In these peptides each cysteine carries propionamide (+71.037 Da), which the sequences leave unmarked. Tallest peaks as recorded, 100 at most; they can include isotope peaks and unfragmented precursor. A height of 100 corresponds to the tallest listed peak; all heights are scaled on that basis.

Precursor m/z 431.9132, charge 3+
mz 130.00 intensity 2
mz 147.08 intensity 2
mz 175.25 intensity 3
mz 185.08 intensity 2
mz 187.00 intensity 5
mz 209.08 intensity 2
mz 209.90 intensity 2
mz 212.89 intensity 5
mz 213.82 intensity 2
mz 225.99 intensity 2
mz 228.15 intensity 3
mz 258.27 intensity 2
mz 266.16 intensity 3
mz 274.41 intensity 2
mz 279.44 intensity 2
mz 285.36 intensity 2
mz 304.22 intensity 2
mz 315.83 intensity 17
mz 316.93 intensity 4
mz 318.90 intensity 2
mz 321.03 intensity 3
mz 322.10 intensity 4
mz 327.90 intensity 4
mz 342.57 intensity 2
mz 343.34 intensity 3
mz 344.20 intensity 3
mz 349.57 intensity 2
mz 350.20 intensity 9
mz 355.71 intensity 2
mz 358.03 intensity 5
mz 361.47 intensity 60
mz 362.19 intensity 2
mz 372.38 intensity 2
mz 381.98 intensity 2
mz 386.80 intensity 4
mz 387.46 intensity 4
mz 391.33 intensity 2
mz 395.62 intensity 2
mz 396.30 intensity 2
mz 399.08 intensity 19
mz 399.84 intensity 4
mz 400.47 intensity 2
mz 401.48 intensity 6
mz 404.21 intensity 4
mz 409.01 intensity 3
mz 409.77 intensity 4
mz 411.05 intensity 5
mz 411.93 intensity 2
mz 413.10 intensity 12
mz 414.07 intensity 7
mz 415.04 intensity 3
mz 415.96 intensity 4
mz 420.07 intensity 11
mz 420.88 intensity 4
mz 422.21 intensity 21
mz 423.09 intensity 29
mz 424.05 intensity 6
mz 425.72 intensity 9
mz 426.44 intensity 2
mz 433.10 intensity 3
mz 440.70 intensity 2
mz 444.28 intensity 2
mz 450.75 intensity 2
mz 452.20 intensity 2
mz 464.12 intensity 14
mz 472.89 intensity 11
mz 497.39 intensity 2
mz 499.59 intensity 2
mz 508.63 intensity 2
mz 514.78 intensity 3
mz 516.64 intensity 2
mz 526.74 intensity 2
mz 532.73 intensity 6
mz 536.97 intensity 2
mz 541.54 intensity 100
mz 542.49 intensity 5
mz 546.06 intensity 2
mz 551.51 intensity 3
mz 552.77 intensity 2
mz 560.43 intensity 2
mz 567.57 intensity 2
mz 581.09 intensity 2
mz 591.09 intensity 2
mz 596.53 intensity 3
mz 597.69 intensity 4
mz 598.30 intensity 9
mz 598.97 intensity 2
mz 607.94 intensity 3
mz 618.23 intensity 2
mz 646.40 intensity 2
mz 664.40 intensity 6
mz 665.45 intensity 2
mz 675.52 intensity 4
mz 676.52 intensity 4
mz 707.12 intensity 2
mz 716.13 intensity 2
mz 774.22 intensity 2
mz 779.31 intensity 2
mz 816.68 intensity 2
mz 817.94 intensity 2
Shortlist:
1. VLHQGEDKIVR 99%
Molecular formula: C56H96N18O17
Mass error: -1.8 ppm
Explained intensity: 44%
Cleavages seen: 5 of 10
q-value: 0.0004
Taxon: Eubacterium maltosivorans
Order taken from the database: Q4-E6, K8-R11
Identified fragments:
315.83 → y5++
350.20 → b3
361.47 → y9+++
399.08 → y10+++
425.72 → precursor-H2O+++
464.12 → y8-NH3++ or y8-H2O++
472.89 → y8++
541.54 → y9++
598.30 → y10++
779.31 → b7

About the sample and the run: The sample was taken from Eubacterium maltosivorans. Cells harvested at late exponential phase; in-stage-tip preparation with DTT reduction, acrylamide alkylation, on-tip trypsin digestion on C18 membranes; nanoLC-MS/MS on an LTQ-Orbitrap XL. Experimental condition: material: cells; time: late exponential phase. Proteolysis was carried out with trypsin. Precursors were fragmented using CID. The fragment scans are low resolution (about ±0.5 m/z).